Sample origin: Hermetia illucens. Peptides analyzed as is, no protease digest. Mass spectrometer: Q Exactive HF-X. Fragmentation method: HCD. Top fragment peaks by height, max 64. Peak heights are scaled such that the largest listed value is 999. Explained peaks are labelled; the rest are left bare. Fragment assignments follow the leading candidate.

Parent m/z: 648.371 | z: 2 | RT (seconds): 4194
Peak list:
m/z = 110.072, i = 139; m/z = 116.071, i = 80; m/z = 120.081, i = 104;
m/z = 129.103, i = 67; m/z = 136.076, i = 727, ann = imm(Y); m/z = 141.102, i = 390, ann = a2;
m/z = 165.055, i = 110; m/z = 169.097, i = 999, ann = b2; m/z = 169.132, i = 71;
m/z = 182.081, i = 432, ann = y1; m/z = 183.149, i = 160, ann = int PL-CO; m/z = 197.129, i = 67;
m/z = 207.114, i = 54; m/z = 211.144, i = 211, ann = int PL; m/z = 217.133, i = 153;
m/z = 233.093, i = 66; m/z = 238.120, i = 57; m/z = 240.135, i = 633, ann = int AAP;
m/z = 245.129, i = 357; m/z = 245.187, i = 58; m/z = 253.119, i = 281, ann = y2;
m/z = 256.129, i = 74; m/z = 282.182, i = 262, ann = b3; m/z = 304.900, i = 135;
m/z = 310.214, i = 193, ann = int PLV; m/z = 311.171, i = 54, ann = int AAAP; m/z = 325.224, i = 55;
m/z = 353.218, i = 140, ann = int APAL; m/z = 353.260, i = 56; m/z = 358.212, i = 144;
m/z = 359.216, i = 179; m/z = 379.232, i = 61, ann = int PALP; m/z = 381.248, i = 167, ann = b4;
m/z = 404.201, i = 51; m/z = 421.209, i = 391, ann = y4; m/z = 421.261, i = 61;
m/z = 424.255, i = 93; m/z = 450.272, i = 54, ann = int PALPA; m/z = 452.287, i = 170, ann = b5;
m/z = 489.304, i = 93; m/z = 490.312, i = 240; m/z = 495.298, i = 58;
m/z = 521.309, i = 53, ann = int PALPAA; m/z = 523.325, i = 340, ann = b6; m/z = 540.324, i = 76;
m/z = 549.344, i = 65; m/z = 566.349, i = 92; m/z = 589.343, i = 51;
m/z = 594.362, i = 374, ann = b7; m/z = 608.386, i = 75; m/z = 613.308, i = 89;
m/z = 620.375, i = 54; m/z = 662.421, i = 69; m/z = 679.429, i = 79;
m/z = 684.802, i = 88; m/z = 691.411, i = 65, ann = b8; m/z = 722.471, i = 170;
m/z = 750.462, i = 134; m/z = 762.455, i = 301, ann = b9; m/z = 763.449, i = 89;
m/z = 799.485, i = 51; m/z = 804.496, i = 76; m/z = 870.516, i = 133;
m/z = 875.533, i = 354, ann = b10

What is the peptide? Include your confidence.
#1 APLVAAAPALPAAY | 0.99

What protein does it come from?
Uncharacterized protein (HERILL_LOCUS5717, A0A7R8YRC1), residues 48 to 61.

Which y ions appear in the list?
y1, y2 and y4.

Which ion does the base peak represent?
m/z 169.097 is b2: the first 2 residues (AP), charge 1+.

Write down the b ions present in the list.
b2, b3, b4, b5, b6, b7, b8, b9 and b10.